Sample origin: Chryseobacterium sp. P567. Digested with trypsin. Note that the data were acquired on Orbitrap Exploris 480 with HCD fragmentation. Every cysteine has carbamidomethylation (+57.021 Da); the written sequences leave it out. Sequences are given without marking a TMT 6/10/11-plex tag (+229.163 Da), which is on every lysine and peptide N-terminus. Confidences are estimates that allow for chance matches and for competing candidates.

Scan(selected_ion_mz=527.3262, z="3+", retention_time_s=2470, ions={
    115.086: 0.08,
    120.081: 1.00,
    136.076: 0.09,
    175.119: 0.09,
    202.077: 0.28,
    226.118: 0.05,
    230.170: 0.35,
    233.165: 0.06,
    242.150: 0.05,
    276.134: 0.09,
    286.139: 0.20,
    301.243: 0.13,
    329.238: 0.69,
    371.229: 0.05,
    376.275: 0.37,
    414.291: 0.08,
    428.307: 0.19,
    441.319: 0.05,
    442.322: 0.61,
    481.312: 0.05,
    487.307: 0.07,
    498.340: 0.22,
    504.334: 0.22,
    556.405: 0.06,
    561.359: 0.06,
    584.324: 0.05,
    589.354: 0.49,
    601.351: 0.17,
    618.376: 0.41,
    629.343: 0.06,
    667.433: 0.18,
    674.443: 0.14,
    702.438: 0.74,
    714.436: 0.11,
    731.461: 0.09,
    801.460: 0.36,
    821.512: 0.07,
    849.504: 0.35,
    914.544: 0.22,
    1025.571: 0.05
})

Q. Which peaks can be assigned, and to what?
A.
- immonium F, 120.081
- immonium Y, 136.076
- whole tag, 230.170
- a1, 301.243
- b1, 329.238
- y1, 376.275
- y2-17, 487.307
- y2, 504.334
- a3, 561.359
- b3, 589.354
- y3-17, 601.351
- y3, 618.376
- a4, 674.443
- b4, 702.438
- y4-17, 714.436
- y4, 731.461
- a5, 821.512
- b5, 849.504

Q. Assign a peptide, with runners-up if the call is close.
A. {"VPYLFLNQK": "confident"}

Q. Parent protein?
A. Patatin (EU348_21350, A0A411DT57, Chryseobacterium indologenes), residues 671 to 679.